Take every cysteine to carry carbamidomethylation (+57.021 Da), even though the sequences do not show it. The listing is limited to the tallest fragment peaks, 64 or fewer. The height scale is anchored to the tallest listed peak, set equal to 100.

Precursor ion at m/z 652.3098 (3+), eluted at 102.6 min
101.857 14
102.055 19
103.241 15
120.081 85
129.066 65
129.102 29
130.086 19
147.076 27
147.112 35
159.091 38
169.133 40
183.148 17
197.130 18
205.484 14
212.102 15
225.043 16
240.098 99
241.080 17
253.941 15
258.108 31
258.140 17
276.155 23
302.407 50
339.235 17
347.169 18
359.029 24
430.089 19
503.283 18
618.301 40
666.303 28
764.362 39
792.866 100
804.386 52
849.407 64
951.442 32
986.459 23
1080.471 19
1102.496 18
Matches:
1. EQLGPVTQEFWDNLEK with a sodium ion in place of a proton (+21.982 Da) (unlocalised)	highly likely, 90%
Peak assignments:
mz,ion
147.112,y1
276.155,y2
503.283,y4
618.301,y5
804.386,y6
951.442,y7
1102.496,y8
666.303,y10²⁺
764.362,y12²⁺
792.866,y13²⁺
849.407,y14²⁺
258.108,b2
129.102,y1-H2O
130.086,y1-NH3
258.140,y2-H2O
240.098,b2-H2O
241.080,b2-NH3
986.459,b9-H2O
102.055,a1
169.133,internal-PV-CO
197.130,internal-PV
120.081,imm. F
159.091,imm. W

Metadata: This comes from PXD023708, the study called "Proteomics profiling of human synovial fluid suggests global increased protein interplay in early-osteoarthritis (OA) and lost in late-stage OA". Species sampled: Homo sapiens. Sample details: material: synovial fluid; clinical group: knee osteoarthritis. The peptides come from proteins digested with trypsin. These are HCD spectra acquired on Q Exactive HF-X.